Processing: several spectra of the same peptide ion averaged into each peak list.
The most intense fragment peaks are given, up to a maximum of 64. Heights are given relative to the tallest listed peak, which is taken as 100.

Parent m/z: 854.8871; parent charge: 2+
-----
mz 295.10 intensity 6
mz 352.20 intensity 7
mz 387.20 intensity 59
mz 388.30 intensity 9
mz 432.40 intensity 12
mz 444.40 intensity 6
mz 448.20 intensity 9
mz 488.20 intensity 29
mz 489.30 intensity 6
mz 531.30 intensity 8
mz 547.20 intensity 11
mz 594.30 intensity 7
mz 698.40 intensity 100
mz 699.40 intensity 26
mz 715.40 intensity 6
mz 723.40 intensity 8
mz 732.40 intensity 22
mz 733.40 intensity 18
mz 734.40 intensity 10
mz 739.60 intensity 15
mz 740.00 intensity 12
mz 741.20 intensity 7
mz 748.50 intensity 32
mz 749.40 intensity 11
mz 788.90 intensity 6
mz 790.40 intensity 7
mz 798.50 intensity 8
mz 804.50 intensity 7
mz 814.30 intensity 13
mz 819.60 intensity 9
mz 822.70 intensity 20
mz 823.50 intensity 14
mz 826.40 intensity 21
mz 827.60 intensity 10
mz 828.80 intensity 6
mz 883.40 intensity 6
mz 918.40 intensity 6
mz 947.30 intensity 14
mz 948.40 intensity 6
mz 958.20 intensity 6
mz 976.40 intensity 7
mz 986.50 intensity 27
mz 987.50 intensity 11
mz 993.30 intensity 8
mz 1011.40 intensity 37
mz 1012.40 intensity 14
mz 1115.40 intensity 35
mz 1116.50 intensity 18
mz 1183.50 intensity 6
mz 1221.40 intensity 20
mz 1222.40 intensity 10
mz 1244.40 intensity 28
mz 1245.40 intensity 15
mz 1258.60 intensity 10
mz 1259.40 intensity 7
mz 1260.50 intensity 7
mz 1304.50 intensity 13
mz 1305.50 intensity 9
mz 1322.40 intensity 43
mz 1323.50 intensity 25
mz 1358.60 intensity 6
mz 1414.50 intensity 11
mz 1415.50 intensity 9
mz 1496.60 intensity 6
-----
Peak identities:
387.20	y3
488.20	y4
698.40	y6
826.40	y7
986.50	y8
1115.40	y9
1244.40	y10
1414.50	y12
295.10	b2
352.20	b3
594.30	b5
723.40	b6
883.40	b7
1011.40	b8
1221.40	b10
1322.40	b11
993.30	b8-18
1304.50	b11-18
388.30	y3 iso1
489.30	y4 iso1
699.40	y6 iso1
827.60	y7 iso1
987.50	y8 iso1
1012.40	b8 iso1
1116.50	y9 iso1
1222.40	b10 iso1
1245.40	y10 iso1
1323.50	b11 iso1
1415.50	y12 iso1
What it could be:
#1 M[Oxidation]FGLEEC[Carbamidomethyl]QPLTPDR, 99%
Modifications: oxidation on M1 and carbamidomethylation on C7 | Molecular formula: C72H113N19O25S2 | From protein: Hydroxyacylglutathione hydrolase GloC (gloC, P75849) | Location: 96-109 | Species: Escherichia coli | Residues the ladder does not order: M1-F2, P9-L10, P12-R14

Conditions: This one is from Escherichia coli. Fragmented using CID. Expect fragment mass errors of up to 0.5 m/z.